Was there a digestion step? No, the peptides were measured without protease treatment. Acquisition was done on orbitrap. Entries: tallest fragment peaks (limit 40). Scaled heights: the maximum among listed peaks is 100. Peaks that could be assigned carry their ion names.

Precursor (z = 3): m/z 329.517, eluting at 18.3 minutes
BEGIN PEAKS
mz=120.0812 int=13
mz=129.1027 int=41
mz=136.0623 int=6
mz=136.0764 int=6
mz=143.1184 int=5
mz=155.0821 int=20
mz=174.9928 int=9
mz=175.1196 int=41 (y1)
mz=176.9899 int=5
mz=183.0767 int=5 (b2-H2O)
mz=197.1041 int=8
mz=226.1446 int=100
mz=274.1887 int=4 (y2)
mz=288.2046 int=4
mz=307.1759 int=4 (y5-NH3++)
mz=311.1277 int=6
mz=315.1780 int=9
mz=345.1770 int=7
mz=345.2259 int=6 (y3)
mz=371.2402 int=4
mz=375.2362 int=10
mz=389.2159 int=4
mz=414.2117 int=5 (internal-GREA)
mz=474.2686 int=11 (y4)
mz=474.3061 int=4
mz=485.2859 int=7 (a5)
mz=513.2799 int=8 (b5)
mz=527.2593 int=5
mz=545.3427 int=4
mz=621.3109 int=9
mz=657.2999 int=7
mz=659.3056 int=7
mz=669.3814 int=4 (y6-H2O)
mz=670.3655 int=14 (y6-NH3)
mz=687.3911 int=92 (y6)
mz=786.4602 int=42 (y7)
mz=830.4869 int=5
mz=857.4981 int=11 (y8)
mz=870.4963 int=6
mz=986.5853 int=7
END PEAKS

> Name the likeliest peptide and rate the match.
EAVGREAVR 0.99